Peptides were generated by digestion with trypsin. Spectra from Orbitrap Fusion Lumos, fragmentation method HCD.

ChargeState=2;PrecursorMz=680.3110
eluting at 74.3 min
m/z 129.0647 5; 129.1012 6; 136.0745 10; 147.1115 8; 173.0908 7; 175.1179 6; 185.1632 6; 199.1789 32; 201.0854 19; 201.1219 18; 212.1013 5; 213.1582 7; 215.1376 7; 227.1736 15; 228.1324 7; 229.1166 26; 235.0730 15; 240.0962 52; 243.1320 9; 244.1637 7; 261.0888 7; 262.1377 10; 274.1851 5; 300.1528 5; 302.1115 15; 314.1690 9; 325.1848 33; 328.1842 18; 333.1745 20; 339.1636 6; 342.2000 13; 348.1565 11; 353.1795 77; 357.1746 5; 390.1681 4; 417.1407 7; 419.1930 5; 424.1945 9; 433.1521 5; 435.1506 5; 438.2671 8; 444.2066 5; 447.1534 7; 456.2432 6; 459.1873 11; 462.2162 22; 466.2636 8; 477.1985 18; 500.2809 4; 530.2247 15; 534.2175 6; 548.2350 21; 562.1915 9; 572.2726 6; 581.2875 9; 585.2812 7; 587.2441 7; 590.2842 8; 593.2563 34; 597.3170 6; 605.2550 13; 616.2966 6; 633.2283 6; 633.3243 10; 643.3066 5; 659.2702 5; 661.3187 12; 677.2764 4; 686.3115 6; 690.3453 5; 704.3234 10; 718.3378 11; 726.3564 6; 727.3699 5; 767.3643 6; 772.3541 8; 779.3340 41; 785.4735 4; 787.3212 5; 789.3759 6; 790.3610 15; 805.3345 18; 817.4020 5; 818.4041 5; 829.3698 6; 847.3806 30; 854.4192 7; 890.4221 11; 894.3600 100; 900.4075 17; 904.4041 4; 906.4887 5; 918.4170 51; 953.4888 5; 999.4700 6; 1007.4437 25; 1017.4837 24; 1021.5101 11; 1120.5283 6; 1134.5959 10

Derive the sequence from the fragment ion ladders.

From precursor m/z 680.3110 and charge 2+, the neutral mass comes to 1358.607 Da.

y series from the C-terminal end, starting value H2O + H+ (19.018):
y1 147.1115: +128.0937 = K
y2 262.1377: +115.0262 = D
y3 333.1745: +71.0368 = A
y4 462.2162: +129.0417 = E
y5 593.2563: +131.0401 = M
y6 779.3340: +186.0777 = W
y7 894.3600: +115.0260 = D
y8 1007.4437: +113.0837 = L/I
y9 1120.5283: +113.0846 = L/I
Subtract the last y ion from the whole peptide (MH+): 239.09 = a stretch of undetermined residues

The b-ion series, read from the N-terminus, with a start of 1.007 (one proton):
b 240.0962: +239.0889 = a stretch of undetermined residues
b 353.1795: +113.0833 = L/I
b 466.2636: +113.0841 = L/I
b 581.2875: +115.0239 = D
b 767.3643: +186.0768 = W

What the steps support is {239.0889}LLDWMEADK; they leave the rest open. Mass does not tell L from I, so L stands for either.

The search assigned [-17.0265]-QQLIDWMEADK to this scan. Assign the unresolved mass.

239.0889 = [-17.0265]-QQ (calculated 239.091)
The whole peptide comes to 1358.618 Da, against 1358.607 measured.

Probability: 99%
Peak identities: 147.1115: y1+ +K, 262.1377: y2+ +D, 333.1745: y3+ +A, 462.2162: y4+ +E, 593.2563: y5+ +M, 779.3340: y6+ +W, 390.1681: y6++, 894.3600: y7+ +D, 1007.4437: y8+ +I, 1120.5283: y9+ +L, 240.0962: b2+ +[-17.0265]-QQ, 353.1795: b3+ +L, 466.2636: b4+ +I, 581.2875: b5+ +D, 767.3643: b6+ +W, 129.1012: y1-H2O+, 444.2066: y4-H2O+, 212.1013: a2+, 325.1848: a3+, 438.2671: a4+, 342.2000: int LID, 433.1521: int DWM, 447.1534: int MEAD, 562.1915: int DWME